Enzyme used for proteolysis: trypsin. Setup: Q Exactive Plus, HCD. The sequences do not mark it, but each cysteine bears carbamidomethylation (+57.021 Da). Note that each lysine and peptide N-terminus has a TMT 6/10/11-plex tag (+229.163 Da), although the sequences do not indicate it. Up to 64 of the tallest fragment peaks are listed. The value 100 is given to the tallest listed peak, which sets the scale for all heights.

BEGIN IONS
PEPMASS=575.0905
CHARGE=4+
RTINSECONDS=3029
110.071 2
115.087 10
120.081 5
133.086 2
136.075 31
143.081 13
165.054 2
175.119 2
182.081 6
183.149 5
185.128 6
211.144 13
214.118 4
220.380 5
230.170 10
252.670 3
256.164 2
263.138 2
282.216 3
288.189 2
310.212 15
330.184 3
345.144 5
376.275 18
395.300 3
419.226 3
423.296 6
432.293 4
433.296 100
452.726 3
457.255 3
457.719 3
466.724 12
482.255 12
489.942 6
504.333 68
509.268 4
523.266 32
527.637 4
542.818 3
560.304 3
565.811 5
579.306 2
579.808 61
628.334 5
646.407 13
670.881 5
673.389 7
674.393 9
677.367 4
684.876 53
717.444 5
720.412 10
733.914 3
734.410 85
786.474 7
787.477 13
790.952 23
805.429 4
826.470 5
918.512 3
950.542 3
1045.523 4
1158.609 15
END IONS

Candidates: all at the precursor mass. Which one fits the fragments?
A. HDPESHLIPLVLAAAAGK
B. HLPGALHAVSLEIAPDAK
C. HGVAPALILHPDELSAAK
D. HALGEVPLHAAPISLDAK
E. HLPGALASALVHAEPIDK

A: HDPESHLIPLVLAAAAGK.

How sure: 0.99
Fragment assignments: 110.071 [Imm-H] | 115.087 [internal AA-CO] | 143.081 [internal AA] | 183.149 [internal IP-CO] | 185.128 [internal LA] | 211.144 [internal IP] | 214.118 [internal AAA] | 230.170 [whole tag] | 252.670 [y3++] | 256.164 [internal LAA] | 288.189 [y4++] | 310.212 [internal PLV] | 376.275 [y1+] | 419.226 [b9+++] | 423.296 [internal IPLV] | 433.296 [y2+] | 457.719 [b6-H2O++] | 466.724 [b6++] | 482.255 [b2+] | 489.942 [b11+++] | 504.333 [y3+] | 523.266 [b7++] | 527.637 [b12+++] | 579.306 [b3+] | 579.808 [b8++] | 628.334 [b9++] | 646.407 [y5+] | 684.876 [b10++] | 717.444 [y6+] | 734.410 [b11++] | 790.952 [b12++] | 826.470 [b13++] | 1045.523 [b7+] | 1158.609 [b8+]